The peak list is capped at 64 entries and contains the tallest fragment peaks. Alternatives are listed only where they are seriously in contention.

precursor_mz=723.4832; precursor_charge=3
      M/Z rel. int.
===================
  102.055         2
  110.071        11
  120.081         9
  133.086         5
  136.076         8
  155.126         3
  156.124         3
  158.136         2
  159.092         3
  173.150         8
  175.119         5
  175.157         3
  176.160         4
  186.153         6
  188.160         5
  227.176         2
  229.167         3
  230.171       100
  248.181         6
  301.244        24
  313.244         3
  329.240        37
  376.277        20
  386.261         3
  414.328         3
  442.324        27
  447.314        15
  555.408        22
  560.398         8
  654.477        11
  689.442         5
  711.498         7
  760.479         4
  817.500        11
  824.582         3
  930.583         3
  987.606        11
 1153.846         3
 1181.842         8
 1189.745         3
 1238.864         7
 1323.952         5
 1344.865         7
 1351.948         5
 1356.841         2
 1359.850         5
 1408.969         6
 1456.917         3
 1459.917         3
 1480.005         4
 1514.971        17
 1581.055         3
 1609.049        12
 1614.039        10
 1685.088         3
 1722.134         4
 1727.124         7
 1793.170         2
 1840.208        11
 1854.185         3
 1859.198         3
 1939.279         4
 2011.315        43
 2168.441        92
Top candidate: [+229.1629]-VLLVGLK[+229.1629]GLGAEIAK[+229.1629] (99%)
Modifications: a TMT 6/10/11-plex tag on the N-terminus, a TMT 6/10/11-plex tag on K7 and a TMT 6/10/11-plex tag on K15
Chemical formula: C93[13C]12H185N20[15N]3O24
Intensity explained: 76%
Bond coverage: 14 of 14
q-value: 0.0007
Source protein: SUMO-activating enzyme subunit 1 (SAE1, Q9UBE0)
Annotated peaks: {"376.277": "y1", "447.314": "y2", "560.398": "y3", "689.442": "y4", "760.479": "y5", "817.500": "y6", "930.583": "y7", "987.606": "y8", "1344.865": "y9", "1514.971": "y11", "1614.039": "y12", "1727.124": "y13", "1840.208": "y14", "329.240": "b1", "442.324": "b2", "555.408": "b3", "654.477": "b4", "711.498": "b5", "824.582": "b6", "1181.842": "b7", "1238.864": "b8", "1351.948": "b9", "1408.969": "b10", "1480.005": "b11", "1609.049": "b12", "1722.134": "b13", "1793.170": "b14", "301.244": "a1", "414.328": "a2", "1153.846": "a7", "1323.952": "a9", "1581.055": "a12", "2168.441": "parent", "227.176": "internal-LL", "102.055": "imm E", "230.171": "tag ion"}

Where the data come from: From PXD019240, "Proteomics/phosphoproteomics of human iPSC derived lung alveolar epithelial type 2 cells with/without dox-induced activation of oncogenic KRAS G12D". The sample derives from Homo sapiens. Recorded for this sample: strain: iPSC line with NKX2-1 GFP and SFTPC tdTomato reporters; material: iPSC-derived alveolar epithelial type 2 cells; genotype: doxycycline-inducible KRAS G12D in AAVS1; extract: whole proteome; tmt mix: doxycycline vs vehicle. Digestion of the proteins employed trypsin. MS/MS acquired on Q Exactive HF-X. Processing: isotope clusters collapsed and converted to charge 1; other peaks left as measured.